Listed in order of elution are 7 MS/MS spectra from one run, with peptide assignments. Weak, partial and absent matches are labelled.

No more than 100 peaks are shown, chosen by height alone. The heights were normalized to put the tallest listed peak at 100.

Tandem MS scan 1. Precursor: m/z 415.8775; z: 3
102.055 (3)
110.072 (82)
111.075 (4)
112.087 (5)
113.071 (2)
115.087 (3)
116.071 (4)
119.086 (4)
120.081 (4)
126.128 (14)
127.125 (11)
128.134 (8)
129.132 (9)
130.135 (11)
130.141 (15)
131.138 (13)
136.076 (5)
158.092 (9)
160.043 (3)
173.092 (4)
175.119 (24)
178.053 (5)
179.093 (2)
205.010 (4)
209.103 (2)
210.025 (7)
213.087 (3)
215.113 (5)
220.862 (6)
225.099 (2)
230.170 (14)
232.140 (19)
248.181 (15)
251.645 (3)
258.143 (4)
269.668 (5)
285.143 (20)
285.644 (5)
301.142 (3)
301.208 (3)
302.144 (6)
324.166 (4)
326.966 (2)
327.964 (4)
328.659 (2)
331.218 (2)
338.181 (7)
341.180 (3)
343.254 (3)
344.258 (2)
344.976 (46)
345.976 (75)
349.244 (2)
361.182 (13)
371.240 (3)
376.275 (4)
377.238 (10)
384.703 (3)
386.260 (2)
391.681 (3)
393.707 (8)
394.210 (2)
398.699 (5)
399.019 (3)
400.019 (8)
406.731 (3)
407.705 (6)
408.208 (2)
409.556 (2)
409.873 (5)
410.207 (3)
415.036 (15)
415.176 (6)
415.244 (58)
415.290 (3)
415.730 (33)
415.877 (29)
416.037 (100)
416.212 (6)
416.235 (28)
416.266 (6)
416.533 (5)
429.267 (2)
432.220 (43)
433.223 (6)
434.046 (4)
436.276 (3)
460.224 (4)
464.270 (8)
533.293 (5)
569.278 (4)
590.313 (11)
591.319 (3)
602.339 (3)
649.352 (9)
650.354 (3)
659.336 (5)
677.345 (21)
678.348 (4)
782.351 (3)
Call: [+229.1629]-FSS[-18.0106]GSHAEGR
Reliability: 80%
Other candidates: [+229.1629]-FSSGS[-18.0106]HAEGR, probability 5%
Species: Oceanidesulfovibrio marinus
Observed mass: 1244.611 Da
Ions assigned, taking the likeliest candidate:
m/z 102.055: immonium E
m/z 110.072: immonium H
m/z 111.075: immonium H iso1
m/z 112.087: immonium R-NH3
m/z 120.081: immonium F
m/z 126.128: reporter ion
m/z 127.125: reporter ion
m/z 128.134: reporter ion
m/z 129.132: reporter ion
m/z 130.135: reporter ion
m/z 130.141: reporter ion
m/z 131.138: reporter ion
m/z 158.092: y1-NH3+
m/z 175.119: y1+
m/z 209.103: HA internal
m/z 215.113: y2-NH3+
m/z 225.099: SH internal
m/z 230.170: tag ion
m/z 232.140: y2+
m/z 285.143: y5++
m/z 285.644: y5++ iso1
m/z 328.659: y6++
m/z 349.244: a1+
m/z 361.182: y3+
m/z 377.238: b1+
m/z 391.681: y8++
m/z 398.699: b6-H2O++
m/z 407.705: b6++
m/z 408.208: b6++ iso1
m/z 409.873: precursor-H2O+++
m/z 410.207: precursor-H2O+++ iso1
m/z 415.877: precursor+++
m/z 416.212: precursor+++ iso1
m/z 432.220: y4+
m/z 433.223: y4+ iso1
m/z 436.276: a2+
m/z 464.270: b2+
m/z 533.293: b3+
m/z 569.278: y5+
m/z 590.313: b4+
m/z 591.319: b4+ iso1
m/z 649.352: a5+
m/z 650.354: a5+ iso1
m/z 659.336: b5-H2O+
m/z 677.345: b5+
m/z 678.348: b5+ iso1
m/z 782.351: y8+

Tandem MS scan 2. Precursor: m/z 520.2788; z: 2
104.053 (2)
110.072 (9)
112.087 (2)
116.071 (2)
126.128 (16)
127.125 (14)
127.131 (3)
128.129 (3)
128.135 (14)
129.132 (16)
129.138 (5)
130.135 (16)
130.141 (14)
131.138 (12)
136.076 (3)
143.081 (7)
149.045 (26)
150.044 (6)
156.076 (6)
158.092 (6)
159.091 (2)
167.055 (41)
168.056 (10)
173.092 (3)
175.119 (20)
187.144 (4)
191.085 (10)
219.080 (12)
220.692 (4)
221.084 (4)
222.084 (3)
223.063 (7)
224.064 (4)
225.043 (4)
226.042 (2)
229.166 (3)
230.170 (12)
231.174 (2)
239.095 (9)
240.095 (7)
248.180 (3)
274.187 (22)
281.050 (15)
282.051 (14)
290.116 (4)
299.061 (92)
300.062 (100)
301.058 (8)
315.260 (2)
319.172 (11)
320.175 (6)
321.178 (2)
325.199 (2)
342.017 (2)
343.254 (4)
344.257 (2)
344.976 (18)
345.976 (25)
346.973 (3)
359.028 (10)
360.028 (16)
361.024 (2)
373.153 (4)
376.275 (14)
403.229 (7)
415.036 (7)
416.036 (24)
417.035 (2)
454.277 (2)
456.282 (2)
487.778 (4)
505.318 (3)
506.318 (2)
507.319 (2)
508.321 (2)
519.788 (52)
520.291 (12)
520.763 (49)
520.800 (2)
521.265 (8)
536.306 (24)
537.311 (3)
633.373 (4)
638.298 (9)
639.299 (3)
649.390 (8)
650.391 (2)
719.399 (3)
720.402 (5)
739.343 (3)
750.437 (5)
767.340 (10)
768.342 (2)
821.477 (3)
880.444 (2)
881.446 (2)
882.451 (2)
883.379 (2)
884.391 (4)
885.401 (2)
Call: SMATLC[+57.0215]K[+229.1629]
Reliability: 70%
Observed mass: 1038.543 Da
Ions assigned:
m/z 104.053: immonium M
m/z 126.128: reporter ion
m/z 127.125: reporter ion
m/z 127.131: reporter ion
m/z 128.129: reporter ion
m/z 128.135: reporter ion
m/z 129.132: reporter ion
m/z 129.138: reporter ion
m/z 130.135: reporter ion
m/z 130.141: reporter ion
m/z 131.138: reporter ion
m/z 191.085: a2+
m/z 219.080: b2+
m/z 230.170: tag ion
m/z 231.174: tag ion iso1
m/z 290.116: b3+
m/z 373.153: b4-H2O+
m/z 376.275: y1+
m/z 536.306: y2+
m/z 537.311: y2+ iso1
m/z 649.390: y3+
m/z 650.391: y3+ iso1
m/z 750.437: y4+
m/z 821.477: y5+

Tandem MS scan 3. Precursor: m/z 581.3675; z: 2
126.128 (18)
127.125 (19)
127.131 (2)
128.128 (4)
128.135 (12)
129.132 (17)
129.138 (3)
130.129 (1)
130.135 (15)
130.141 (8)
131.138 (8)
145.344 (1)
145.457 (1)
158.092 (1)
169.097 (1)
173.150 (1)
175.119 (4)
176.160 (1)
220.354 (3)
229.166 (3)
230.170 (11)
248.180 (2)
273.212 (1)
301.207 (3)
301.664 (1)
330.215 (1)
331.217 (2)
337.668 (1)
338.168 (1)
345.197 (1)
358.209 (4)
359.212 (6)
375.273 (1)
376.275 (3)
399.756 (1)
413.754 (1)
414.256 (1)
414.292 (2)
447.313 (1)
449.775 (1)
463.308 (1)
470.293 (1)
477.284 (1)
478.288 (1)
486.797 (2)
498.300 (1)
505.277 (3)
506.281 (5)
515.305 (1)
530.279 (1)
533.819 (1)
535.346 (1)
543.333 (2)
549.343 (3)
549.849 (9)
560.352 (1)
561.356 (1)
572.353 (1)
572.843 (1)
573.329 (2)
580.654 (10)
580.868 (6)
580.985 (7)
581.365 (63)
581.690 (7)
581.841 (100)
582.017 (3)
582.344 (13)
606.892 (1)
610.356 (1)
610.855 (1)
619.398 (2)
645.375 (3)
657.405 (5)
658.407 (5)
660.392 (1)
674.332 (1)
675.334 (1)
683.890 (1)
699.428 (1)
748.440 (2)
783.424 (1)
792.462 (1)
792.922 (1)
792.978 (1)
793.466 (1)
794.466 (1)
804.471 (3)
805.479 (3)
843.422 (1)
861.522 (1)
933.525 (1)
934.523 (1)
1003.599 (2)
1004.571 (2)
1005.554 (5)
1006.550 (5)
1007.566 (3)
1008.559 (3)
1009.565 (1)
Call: [+229.1629]-AIEGVSK[+229.1629]
Reliability: 80%
Observed mass: 1160.720 Da
Ions assigned:
m/z 126.128: reporter ion
m/z 127.125: reporter ion
m/z 127.131: reporter ion
m/z 128.128: reporter ion
m/z 128.135: reporter ion
m/z 129.132: reporter ion
m/z 129.138: reporter ion
m/z 130.129: reporter ion
m/z 130.135: reporter ion
m/z 130.141: reporter ion
m/z 131.138: reporter ion
m/z 230.170: tag ion
m/z 273.212: a1+
m/z 301.207: b1+
m/z 376.275: y1+
m/z 414.292: b2+
m/z 463.308: y2+
m/z 543.333: b3+
m/z 581.365: precursor++
m/z 619.398: y4+
m/z 699.428: b5+
m/z 748.440: y5+
m/z 861.522: y6+

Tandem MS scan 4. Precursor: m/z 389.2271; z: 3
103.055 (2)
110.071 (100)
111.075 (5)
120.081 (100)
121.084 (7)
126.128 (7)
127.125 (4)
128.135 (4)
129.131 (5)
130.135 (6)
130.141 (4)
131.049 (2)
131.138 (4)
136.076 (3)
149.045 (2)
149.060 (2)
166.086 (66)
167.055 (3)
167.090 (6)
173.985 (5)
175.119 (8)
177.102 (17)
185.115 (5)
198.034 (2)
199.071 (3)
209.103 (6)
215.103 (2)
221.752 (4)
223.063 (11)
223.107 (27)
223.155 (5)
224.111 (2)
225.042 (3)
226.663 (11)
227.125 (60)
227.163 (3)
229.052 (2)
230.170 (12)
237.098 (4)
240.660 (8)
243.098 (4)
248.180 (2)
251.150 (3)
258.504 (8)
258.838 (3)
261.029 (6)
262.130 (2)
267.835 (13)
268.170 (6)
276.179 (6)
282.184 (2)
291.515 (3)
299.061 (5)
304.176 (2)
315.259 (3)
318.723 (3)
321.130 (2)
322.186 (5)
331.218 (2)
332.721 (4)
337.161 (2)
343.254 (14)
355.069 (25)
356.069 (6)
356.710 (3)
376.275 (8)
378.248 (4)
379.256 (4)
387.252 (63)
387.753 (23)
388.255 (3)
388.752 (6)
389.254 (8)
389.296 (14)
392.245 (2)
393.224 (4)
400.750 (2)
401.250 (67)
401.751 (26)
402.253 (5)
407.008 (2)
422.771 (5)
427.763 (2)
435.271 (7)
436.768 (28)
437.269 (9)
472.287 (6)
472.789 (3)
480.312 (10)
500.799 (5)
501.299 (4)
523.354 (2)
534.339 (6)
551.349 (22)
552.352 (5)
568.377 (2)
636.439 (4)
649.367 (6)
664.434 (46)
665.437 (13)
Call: [+229.1629]-LHALHAAGF
Reliability: 99%
Chemical formula: C52[13C]4H85N14[15N]O12
Mass error: -1.0 ppm
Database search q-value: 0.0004
Observed mass: 1164.659 Da
Specificity: one end was not made by the enzyme
Ions assigned:
m/z 110.071: immonium H
m/z 111.075: immonium H iso1
m/z 120.081: immonium F
m/z 121.084: immonium F iso1
m/z 126.128: reporter ion
m/z 127.125: reporter ion
m/z 128.135: reporter ion
m/z 129.131: reporter ion
m/z 130.135: reporter ion
m/z 130.141: reporter ion
m/z 131.138: reporter ion
m/z 166.086: y1+
m/z 167.090: y1+ iso1
m/z 209.103: HA internal
m/z 223.107: y2+
m/z 223.155: LH-CO internal
m/z 224.111: y2+ iso1
m/z 230.170: tag ion
m/z 240.660: b2++
m/z 251.150: LH internal
m/z 276.179: b3++
m/z 315.259: a1+
m/z 322.186: HAL internal
m/z 332.721: b4++
m/z 337.161: HAAG internal
m/z 343.254: b1+
m/z 392.245: b5-H2O++
m/z 393.224: ALHA internal
m/z 401.250: b5++
m/z 401.751: b5++ iso1
m/z 402.253: b5++ iso2
m/z 427.763: b6-H2O++
m/z 436.768: b6++
m/z 437.269: b6++ iso1
m/z 472.287: b7++
m/z 472.789: b7++ iso1
m/z 480.312: b2+
m/z 500.799: b8++
m/z 501.299: b8++ iso1
m/z 523.354: a3+
m/z 551.349: b3+
m/z 552.352: b3+ iso1
m/z 636.439: a4+
m/z 664.434: b4+
m/z 665.437: b4+ iso1

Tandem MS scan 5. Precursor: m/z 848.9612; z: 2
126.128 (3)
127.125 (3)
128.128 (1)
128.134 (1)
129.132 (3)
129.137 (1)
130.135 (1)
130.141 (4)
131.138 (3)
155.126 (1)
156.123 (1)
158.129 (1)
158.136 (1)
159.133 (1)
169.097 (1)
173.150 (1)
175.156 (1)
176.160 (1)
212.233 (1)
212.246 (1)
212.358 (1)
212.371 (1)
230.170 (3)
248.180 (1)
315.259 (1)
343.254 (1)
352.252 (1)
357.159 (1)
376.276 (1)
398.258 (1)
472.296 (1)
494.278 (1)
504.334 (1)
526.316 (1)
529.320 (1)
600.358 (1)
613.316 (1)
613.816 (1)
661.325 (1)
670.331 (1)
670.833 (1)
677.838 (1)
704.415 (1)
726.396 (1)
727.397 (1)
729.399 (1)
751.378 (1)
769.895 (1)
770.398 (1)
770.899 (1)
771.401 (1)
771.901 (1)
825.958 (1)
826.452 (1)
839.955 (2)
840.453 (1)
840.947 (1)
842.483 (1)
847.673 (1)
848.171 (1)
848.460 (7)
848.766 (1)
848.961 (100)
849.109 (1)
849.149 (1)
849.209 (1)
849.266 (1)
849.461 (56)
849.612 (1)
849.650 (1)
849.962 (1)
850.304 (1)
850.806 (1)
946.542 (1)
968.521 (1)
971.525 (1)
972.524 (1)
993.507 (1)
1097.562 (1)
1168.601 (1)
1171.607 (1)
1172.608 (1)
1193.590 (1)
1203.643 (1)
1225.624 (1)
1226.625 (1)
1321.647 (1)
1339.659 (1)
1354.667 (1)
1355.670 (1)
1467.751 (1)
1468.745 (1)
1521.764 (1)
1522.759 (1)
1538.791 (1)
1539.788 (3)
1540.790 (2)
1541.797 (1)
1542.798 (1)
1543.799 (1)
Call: [+229.1629]-LEGAELEAEQK[+229.1629] with a sodium ion in place of a proton (+21.982 Da); the site is not settled
Reliability: 90%
Species: Oceanidesulfovibrio marinus
Observed mass: 1695.908 Da
Ions assigned:
m/z 126.128: reporter ion
m/z 127.125: reporter ion
m/z 128.128: reporter ion
m/z 128.134: reporter ion
m/z 129.132: reporter ion
m/z 129.137: reporter ion
m/z 130.135: reporter ion
m/z 130.141: reporter ion
m/z 131.138: reporter ion
m/z 230.170: tag ion
m/z 315.259: a1+
m/z 343.254: b1+
m/z 376.276: y1+
m/z 472.296: b2+
m/z 504.334: y2+
m/z 529.320: b3+
m/z 600.358: b4+
m/z 613.316: y9++
m/z 613.816: y9++ iso1
m/z 677.838: y10++
m/z 704.415: y4+
m/z 729.399: b5+
m/z 839.955: precursor-H2O++
m/z 840.453: precursor-H2O++ iso1
m/z 840.947: precursor-H2O++ iso2
m/z 842.483: b6+
m/z 848.961: precursor++
m/z 968.521: y6+
m/z 993.507: b7+
m/z 1097.562: y7+
m/z 1168.601: y8+
m/z 1193.590: b9+
m/z 1225.624: y9+
m/z 1226.625: y9+ iso1
m/z 1321.647: b10+
m/z 1354.667: y10+
m/z 1355.670: y10+ iso1

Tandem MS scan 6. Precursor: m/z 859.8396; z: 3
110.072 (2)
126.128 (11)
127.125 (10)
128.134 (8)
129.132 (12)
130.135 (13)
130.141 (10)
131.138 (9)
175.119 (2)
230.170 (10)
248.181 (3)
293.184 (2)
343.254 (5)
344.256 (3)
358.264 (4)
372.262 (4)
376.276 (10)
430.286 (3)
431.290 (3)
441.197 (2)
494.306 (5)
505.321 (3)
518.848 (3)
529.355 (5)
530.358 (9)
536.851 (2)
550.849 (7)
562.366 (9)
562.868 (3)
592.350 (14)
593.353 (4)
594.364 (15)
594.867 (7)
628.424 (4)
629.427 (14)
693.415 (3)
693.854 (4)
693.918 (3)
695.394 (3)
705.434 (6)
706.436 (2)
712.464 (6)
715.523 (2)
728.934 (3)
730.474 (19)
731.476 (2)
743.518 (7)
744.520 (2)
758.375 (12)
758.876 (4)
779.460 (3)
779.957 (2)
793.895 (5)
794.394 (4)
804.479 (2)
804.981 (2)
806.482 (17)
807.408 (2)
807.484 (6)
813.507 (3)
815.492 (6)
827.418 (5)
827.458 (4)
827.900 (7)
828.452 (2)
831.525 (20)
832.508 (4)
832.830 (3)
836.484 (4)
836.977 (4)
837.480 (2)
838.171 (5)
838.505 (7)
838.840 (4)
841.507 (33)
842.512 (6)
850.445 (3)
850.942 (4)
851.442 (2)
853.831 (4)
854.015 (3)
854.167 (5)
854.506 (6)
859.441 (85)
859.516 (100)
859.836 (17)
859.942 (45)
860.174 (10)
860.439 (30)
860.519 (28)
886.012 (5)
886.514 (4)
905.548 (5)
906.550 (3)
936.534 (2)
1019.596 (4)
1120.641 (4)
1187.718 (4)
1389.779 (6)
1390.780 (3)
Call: [+229.1629]-K[+229.1629]GVPM[+15.9949]ISPTATNVTISEK[+229.1629] selected as M+1
Reliability: 98%
Chemical formula: C105[13C]12H201N24[15N]3O34S
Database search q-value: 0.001
Observed mass: 2576.497 Da (M+1 peak)
Ions assigned:
m/z 126.128: reporter ion
m/z 127.125: reporter ion
m/z 128.134: reporter ion
m/z 129.132: reporter ion
m/z 130.135: reporter ion
m/z 130.141: reporter ion
m/z 131.138: reporter ion
m/z 230.170: tag ion
m/z 358.264: y1-H2O+
m/z 372.262: b3++
m/z 376.276: y1+
m/z 494.306: b5++
m/z 505.321: y2+
m/z 550.849: b6++
m/z 592.350: y3+
m/z 593.353: y3+ iso1
m/z 594.364: b7++
m/z 594.867: b7++ iso1
m/z 693.415: b9++
m/z 693.918: b9++ iso1
m/z 695.394: y11++
m/z 705.434: y4+
m/z 706.436: y4+ iso1
m/z 715.523: a3+
m/z 728.934: b10++
m/z 743.518: b3+
m/z 744.520: b3+ iso1
m/z 779.460: b11++
m/z 779.957: b11++ iso1
m/z 806.482: y5+
m/z 807.484: y5+ iso1
m/z 836.484: b12++
m/z 838.171: precursor-CH4SO+++
m/z 838.505: precursor-CH4SO+++ iso1
m/z 838.840: precursor-CH4SO+++ iso2
m/z 853.831: precursor-NH3+++
m/z 854.167: precursor-NH3+++ iso1
m/z 854.506: precursor-NH3+++ iso2
m/z 886.012: b13++
m/z 886.514: b13++ iso1
m/z 905.548: y6+
m/z 906.550: y6+ iso1
m/z 936.534: b14++
m/z 1019.596: y7+
m/z 1120.641: y8+
m/z 1187.718: b7+
m/z 1389.779: y11+
m/z 1390.780: y11+ iso1

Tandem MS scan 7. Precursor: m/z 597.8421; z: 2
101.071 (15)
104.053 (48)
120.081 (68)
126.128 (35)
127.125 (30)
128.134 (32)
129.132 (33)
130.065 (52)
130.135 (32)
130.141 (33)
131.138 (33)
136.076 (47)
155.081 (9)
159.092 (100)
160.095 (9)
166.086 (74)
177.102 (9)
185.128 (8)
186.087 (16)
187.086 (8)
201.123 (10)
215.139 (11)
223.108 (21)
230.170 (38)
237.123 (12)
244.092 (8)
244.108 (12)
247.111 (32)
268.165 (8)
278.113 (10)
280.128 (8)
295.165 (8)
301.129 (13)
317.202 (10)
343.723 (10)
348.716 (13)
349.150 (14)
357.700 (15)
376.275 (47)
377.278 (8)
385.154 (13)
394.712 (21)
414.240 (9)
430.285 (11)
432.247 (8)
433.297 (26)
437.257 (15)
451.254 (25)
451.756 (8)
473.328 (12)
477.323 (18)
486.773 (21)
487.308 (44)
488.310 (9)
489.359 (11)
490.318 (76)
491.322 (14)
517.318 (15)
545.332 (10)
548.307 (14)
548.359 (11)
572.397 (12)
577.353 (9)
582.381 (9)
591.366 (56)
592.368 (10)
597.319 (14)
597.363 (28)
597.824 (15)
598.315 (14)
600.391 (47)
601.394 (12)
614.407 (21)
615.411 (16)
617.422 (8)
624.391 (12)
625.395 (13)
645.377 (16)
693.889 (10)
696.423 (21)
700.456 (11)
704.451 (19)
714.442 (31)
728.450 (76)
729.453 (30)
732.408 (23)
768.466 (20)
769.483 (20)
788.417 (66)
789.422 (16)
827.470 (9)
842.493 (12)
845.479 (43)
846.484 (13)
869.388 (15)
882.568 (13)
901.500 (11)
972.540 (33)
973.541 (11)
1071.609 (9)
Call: [+229.1629]-GVVAGTMLAF
Reliability: 50%
Observed mass: 1193.670 Da
Ions assigned:
m/z 104.053: immonium M
m/z 120.081: immonium F
m/z 126.128: reporter ion
m/z 127.125: reporter ion
m/z 128.134: reporter ion
m/z 129.132: reporter ion
m/z 130.135: reporter ion
m/z 130.141: reporter ion
m/z 131.138: reporter ion
m/z 166.086: y1+
m/z 230.170: tag ion
m/z 237.123: y2+
m/z 696.423: b6-H2O+
m/z 714.442: b6+
m/z 827.470: b7-H2O+
m/z 845.479: b7+
m/z 846.484: b7+ iso1

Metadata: The sample was prepared from Oceanidesulfovibrio marinus. The digest was prepared with trypsin. Note that the data were acquired on Q Exactive Plus with HCD fragmentation.